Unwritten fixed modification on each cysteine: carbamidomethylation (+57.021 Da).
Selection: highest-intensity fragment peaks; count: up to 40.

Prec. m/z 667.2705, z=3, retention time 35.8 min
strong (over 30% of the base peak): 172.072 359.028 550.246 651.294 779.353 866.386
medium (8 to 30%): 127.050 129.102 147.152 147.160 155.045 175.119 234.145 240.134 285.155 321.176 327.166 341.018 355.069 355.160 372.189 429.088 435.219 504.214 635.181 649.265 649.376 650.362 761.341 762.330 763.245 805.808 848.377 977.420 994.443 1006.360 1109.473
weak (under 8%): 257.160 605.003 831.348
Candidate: GNLSSSDDDDQSQTDNSSK [confident, 99%]
PTMs: none
Calculated monoisotopic mass: 1998.7886 Da
Mass error: +0.5 ppm
Intensity explained: 71%
Backbone bonds with an ion: 12 of 18
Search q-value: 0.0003
Source protein: Uncharacterized RNA-binding protein YGR250C (YGR250C, P53316)
Residues: 640-658
Protein's organism: Saccharomyces cerevisiae
Precursor neutral mass: 1998.790 Da
Residues the ladder does not order: G1-N2, S5-D9, S18-K19
Assignments:
129.102  y1-H2O+
155.045  b2-NH3+
172.072  b2+
234.145  y2+
257.160  a3+
285.155  b3+
321.176  y3+
355.160  b4-NH3+
372.189  b4+
435.219  y4+
550.246  y5+
651.294  y6+
761.341  y7-H2O+
762.330  y7-NH3+
779.353  y7+
805.808  y15-H2O++
848.377  y8-H2O+
866.386  y8+
977.420  y9-NH3+
994.443  y9+
1006.360  b10+
1109.473  y10+

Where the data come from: The specimen is from Saccharomyces cerevisiae. Recorded for this sample: material: recombinant full-length Sgo1 with condensin holo-complex; treatment: BS3 crosslinking; extract: gel band, GluC then trypsin digest. Enzyme used for proteolysis: trypsin. Which instrument? Orbitrap Fusion Lumos.